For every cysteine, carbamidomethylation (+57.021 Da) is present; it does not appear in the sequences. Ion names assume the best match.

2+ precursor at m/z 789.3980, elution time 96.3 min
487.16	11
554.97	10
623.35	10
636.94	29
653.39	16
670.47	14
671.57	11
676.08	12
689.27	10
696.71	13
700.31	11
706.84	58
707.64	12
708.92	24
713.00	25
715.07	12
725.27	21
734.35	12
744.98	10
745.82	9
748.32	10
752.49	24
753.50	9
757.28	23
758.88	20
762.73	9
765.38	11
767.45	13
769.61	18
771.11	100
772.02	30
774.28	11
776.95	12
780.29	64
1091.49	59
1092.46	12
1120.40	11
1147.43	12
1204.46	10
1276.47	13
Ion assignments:
653.39 → y5
752.49 → y6
1091.49 → y9
1204.46 → y10
487.16 → b4
734.35 → y6-H2O
706.84 → y12-H2O^2
780.29 → precursor-H2O^2
753.50 → y6 M+1
1092.46 → y9 M+1
Possible sequences: {"M[Oxidation]PELPELVYDSLR": "90%"}
Modified residues: oxidation on M1; Monoisotopic mass: 1576.7807 Da; Mass error: +0.5 ppm; Matched intensity: 34%; Backbone bonds with an ion: 4 of 12; Protein match: Probable protein kinase UbiB (ubiB, P0A6A1); Location: 461-473; Observed mass: 1576.781 Da

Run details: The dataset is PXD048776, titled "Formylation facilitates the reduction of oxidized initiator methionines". The sample was obtained from Escherichia coli. Recorded for this sample: method: C18 nanoLC, Orbitrap Fusion Lumos, positive mode, DDA CID. Protein cleavage by trypsin. For these spectra the fragmentation method was CID. Fragments were measured at unit resolution, so match them within 0.5 m/z.